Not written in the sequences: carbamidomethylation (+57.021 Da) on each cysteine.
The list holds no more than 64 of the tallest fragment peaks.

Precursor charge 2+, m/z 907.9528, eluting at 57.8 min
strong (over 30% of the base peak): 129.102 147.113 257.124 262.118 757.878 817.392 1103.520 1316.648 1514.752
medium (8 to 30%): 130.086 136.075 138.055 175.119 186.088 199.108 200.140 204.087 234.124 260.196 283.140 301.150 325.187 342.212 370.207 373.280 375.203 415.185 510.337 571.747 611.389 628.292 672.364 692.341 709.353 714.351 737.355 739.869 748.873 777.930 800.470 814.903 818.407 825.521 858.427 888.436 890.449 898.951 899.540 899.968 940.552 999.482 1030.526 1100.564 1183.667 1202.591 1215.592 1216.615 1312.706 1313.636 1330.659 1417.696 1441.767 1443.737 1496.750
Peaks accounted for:
147.11 y1
260.20 y2
373.28 y3
510.34 y4
611.39 y5
825.52 y7
940.55 y8
1100.56 y9
1215.59 y10
1316.65 y11
1417.70 y12
709.35 y12++
1514.75 y13
757.88 y13++
814.90 y14++
858.43 y15++
301.15 b3
129.10 y1-H2O
130.09 y1-NH3
1496.75 y13-H2O
748.87 y13-H2O++
283.14 b3-H2O
898.95 p-H2O++
Proposed sequence: VSNPTTDCDTLTHLLK
Assignment confidence: 0.99
Mods: only the fixed ones | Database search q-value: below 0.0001 | Precursor neutral mass: 1813.891 Da
Probably mixed in: ANALIQVSQAPSDIEEK (2+), giving b2 186.09, b3 257.12, b4 370.21, y7 817.39, y8 888.44, y10 1103.52, y11 1202.59, y13 1443.74

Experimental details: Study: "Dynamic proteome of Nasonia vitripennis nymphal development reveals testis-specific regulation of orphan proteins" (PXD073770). organism=Nasonia vitripennis. The protease here was trypsin. Source instrument: Q Exactive HF.